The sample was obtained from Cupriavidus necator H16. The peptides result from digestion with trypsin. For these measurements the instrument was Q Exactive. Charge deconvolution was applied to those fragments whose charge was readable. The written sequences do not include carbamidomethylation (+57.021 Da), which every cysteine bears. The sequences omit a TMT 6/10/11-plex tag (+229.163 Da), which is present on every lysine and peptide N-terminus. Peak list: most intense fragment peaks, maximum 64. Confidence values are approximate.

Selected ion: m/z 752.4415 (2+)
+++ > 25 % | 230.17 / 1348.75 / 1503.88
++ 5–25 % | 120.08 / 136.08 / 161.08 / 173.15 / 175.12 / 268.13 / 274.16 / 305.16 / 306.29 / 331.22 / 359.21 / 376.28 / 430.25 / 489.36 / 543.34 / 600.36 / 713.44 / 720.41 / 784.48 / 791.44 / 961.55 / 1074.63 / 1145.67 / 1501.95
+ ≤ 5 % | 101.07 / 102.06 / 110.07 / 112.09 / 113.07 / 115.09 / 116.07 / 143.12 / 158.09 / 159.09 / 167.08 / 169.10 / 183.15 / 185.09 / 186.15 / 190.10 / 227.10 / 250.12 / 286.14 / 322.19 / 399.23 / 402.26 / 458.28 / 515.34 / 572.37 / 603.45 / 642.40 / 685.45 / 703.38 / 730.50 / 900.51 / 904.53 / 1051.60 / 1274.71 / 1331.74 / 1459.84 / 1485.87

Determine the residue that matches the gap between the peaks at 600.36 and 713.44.
A gap of 113.08 fits leucine or isoleucine (L/I), residue mass 113.08.

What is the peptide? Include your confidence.
EALGLAPSTLFR, probability 0.99

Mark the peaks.
175.12 y1; 322.19 y2; 720.41 y6; 791.44 y7; 904.53 y8; 961.55 y9; 1074.63 y10; 1145.67 y11; 359.21 b1; 430.25 b2; 543.34 b3; 600.36 b4; 713.44 b5; 784.48 b6; 158.09 y1-NH3; 305.16 y2-NH3; 703.38 y6-NH3; 1051.60 b9-H2O; 331.22 a1; 402.26 a2; 515.34 a3; 685.45 a5; 1503.88 precursor; 268.13 internal-PST-H2O; 286.14 internal-PST; 399.23 internal-PSTL; 102.06 Imm-E; 112.09 Imm-R-NH3; 120.08 Imm-F; 230.17 intact tag

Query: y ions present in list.
y1, y2, y6, y7, y8, y9, y10 and y11.